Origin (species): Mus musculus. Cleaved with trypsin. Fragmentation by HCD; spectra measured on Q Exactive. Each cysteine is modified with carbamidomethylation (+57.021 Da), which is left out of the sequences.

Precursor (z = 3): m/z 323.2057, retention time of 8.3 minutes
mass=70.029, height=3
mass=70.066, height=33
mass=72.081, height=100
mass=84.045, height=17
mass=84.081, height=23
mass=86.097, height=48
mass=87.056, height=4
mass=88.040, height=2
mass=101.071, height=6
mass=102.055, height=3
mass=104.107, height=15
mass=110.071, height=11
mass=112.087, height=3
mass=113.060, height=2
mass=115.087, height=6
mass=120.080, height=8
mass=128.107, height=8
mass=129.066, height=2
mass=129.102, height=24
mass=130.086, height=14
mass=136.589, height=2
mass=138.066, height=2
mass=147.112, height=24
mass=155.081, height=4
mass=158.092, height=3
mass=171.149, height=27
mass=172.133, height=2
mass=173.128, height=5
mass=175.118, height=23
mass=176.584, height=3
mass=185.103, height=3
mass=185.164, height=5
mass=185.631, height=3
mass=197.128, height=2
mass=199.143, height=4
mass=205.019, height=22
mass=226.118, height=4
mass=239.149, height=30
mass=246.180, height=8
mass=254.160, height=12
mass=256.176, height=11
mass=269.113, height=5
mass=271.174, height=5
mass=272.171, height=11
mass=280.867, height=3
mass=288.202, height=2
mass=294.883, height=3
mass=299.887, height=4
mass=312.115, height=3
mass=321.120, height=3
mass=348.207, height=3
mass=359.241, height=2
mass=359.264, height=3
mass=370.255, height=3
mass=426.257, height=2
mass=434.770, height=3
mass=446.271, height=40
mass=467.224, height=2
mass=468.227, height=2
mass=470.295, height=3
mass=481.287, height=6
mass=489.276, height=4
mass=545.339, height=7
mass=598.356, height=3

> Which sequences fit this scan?
VRPQQLVK (firm)

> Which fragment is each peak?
[(147.11, "y1 +K"), (246.18, "y2 +V"), (359.26, "y3 +L"), (434.77, "y7^2"), (256.18, "b2 +VR"), (481.29, "b4 +PQ"), (129.10, "y1-H2O"), (130.09, "y1-NH3"), (470.30, "y4-NH3"), (598.36, "y5-NH3"), (348.21, "y6-NH3^2"), (426.26, "y7-NH3^2"), (239.15, "b2-NH3"), (120.08, "b2-NH3^2"), (226.12, "internal-PQ"), (254.16, "internal-RP"), (70.07, "imm P"), (72.08, "imm V"), (84.05, "imm Q-NH3"), (84.08, "imm K-NH3"), (86.10, "imm L/I"), (101.07, "imm Q"), (112.09, "imm R-NH3")]

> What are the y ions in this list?
y1, y2, y3 and y7.